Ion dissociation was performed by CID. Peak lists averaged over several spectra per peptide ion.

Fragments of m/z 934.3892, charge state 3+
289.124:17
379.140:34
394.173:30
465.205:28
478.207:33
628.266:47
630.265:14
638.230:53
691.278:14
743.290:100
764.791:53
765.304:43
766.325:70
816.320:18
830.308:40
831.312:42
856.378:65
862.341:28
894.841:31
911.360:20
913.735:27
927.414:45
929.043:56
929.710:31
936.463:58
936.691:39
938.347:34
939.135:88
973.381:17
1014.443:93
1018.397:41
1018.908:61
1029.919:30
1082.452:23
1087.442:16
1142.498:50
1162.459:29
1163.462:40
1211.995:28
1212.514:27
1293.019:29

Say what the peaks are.
394.17 y3; 465.21 y4; 628.27 y5; 743.29 y6; 856.38 y7; 927.41 y8; 1014.44 y9; 1142.50 y10; 1018.40 y18++; 1082.45 y19++; 1162.46 y20++; 1212.00 y21++; 379.14 b3; 478.21 b4; 638.23 b5; 766.33 b6; 691.28 b12++; 764.79 b13++; 830.31 b14++; 973.38 b17++; 1029.92 b18++; 1087.44 b19++; 289.12 internal C[Carbamidomethyl]K; 765.30 b13++ 13C; 1018.91 y18++ 13C; 1212.51 y21++ 13C

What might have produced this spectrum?
AFC[Carbamidomethyl]VC[Carbamidomethyl]KPGMSDQM[Oxidation]MQSAIDYAC[Carbamidomethyl]SK
Estimated confidence: good, 85%
Close rivals: AFC[Carbamidomethyl]VC[Carbamidomethyl]KPGMSDQMM[Oxidation]QSAIDYAC[Carbamidomethyl]SK, speculative, 10%